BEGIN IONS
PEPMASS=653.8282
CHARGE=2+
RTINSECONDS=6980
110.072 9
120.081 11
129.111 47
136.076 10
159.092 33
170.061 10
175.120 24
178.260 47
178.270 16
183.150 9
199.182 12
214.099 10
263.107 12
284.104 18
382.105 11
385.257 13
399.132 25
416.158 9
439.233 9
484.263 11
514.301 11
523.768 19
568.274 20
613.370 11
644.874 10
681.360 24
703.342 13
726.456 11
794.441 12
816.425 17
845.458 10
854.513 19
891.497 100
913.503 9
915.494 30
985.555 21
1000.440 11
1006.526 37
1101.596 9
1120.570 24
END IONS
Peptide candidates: {"WNDPIIETYR": "very high"}
Mass error: +5.0 ppm; Cleavages seen: 8 of 9; Protein's organism: Rhizobium etli; Measured neutral mass: 1305.642 Da; Peptide ends: one end was not made by the enzyme
Ions assigned:
* 136.076 = imm. Y
* 159.092 = imm. W
* 175.120 = y1
* 284.104 = b2-NH3
* 399.132 = b3-NH3
* 416.158 = b3
* 439.233 = y3
* 568.274 = y4
* 681.360 = y5
* 794.441 = y6
* 891.497 = y7
* 1006.526 = y8
* 1120.570 = y9

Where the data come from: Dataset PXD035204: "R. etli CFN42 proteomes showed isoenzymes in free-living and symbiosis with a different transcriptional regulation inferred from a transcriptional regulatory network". Sample from Rhizobium etli CFN 42. Sample conditions: strain: CFN42; material: bacteroids from root nodules; setting: symbiosis with Phaseolus vulgaris; time: 18 days post-inoculation. Proteins were cut into peptides with trypsin. Precursors were fragmented using HCD; instrument: LTQ.